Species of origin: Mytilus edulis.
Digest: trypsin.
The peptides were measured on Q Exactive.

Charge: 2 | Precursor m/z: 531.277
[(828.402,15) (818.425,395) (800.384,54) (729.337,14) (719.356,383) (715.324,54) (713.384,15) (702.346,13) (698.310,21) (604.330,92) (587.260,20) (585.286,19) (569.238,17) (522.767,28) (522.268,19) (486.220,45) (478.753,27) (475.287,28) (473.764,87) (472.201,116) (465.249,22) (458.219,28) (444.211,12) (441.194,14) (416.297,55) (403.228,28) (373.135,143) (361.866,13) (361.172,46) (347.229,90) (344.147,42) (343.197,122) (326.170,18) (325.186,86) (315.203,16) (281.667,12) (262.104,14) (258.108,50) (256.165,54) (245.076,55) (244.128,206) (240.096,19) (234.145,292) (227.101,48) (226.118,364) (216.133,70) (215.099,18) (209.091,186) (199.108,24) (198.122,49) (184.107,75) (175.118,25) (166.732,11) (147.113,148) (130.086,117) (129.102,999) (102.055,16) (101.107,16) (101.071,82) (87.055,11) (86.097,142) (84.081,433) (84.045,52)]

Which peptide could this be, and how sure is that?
{"DKVDEQISK": "99%"}

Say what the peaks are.
84.045 = E-H2O immonium, 84.081 = K-NH3 immonium, 86.097 = L/I immonium, 101.071 = Q immonium, 101.107 = K immonium, 102.055 = E immonium, 129.102 = y1-H2O, 130.086 = y1-NH3, 147.113 = y1, 216.133 = a2, 226.118 = b2-H2O, 227.101 = b2-NH3, 234.145 = y2, 240.096 = int(EQ-H2O), 244.128 = b2, 245.076 = int(DE), 258.108 = int(EQ), 315.203 = a3, 325.186 = b3-H2O, 326.170 = b3-NH3, 343.197 = b3, 344.147 = int(VDE), 347.229 = y3, 373.135 = int(DEQ), 441.194 = b4-NH3, 458.219 = b4, 465.249 = y8-NH3++, 472.201 = int(VDEQ), 473.764 = y8++, 475.287 = y4, 486.220 = int(DEQI), 522.268 = precursor-H2O++, 522.767 = precursor-NH3++, 587.260 = b5, 604.330 = y5, 715.324 = b6, 719.356 = y6, 818.425 = y7, 828.402 = b7